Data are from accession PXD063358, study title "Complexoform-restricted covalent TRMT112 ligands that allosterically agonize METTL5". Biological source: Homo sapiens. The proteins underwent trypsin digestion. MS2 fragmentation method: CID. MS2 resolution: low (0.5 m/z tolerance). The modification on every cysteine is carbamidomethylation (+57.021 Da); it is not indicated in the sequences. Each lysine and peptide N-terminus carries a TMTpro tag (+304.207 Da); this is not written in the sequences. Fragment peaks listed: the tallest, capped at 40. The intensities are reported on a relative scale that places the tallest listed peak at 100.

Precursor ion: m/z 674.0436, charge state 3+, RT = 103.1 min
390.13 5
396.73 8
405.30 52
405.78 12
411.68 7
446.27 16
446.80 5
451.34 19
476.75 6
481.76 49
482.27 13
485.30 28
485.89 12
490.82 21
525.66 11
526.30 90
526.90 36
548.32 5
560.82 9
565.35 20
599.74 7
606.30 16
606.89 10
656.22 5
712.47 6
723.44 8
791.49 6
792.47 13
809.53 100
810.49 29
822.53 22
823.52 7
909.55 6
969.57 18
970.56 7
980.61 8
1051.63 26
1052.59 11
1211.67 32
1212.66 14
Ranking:
- GFTLVSAACPFNK	99%
Modifications: only the fixed ones
Explained intensity: 82%
Bond coverage: 9 of 12
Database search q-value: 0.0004
Protein match: Vezatin (VEZT, Q9HBM0)
Residues: 234-246
Species: Homo sapiens
Order taken from the database: G1-L4
Peak labels: 809.53: y4 | 526.30: b8++ | 405.30: y4++ | 481.76: b7-H2O++ | 1211.67: b9 | 810.49: y4 M+1 | 485.30: y5++ | 1051.63: b8 | 822.53: b5 | 490.82: b7++ | 565.35: y2 | 451.34: y1 | 969.57: y5 | 446.27: b6-H2O++ | 606.30: b9++ | 1212.66: b9 M+1 | 792.47: y4-NH3 | 1052.59: b8 M+1 | 723.44: b4 | 980.61: b7 | 823.52: b5 M+1 | 599.74: y8++ | 970.56: y5 M+1 | 909.55: b6 | 712.47: y3 | 791.49: y4-H2O | 548.32: y2-NH3